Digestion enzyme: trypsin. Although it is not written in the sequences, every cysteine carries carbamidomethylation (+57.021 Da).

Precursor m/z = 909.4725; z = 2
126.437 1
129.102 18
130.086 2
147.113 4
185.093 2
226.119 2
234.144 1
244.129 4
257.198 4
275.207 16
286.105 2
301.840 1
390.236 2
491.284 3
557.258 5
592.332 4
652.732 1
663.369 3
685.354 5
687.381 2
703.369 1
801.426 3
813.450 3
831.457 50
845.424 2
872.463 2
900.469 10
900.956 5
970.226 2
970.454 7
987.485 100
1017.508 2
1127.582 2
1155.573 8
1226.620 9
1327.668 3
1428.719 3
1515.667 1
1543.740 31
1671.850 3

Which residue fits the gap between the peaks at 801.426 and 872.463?
The residue matching the gap of 71.037 is alanine (A), residue mass 71.037.

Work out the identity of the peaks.
129.102 (y1-H2O); 130.086 (y1-NH3); 147.113 (y1); 244.129 (internal DK); 257.198 (y2-H2O); 275.207 (y2); 390.236 (y3); 491.284 (y4); 557.258 (internal PAATTD); 592.332 (y5); 663.369 (y6); 687.381 (b7); 801.426 (b8); 813.450 (y8-H2O); 831.457 (y8); 872.463 (b9); 900.469 (prec-H2O²⁺); 900.956 (prec-NH3²⁺); 970.454 (b10-NH3); 987.485 (b10); 1127.582 (a12); 1155.573 (b12); 1226.620 (b13); 1327.668 (b14); 1428.719 (b15); 1543.740 (b16); 1671.850 (b17)

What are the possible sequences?
  RLSTSAANADPAATTDKK (99%)

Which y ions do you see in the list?
y1, y2, y3, y4, y5, y6 and y8.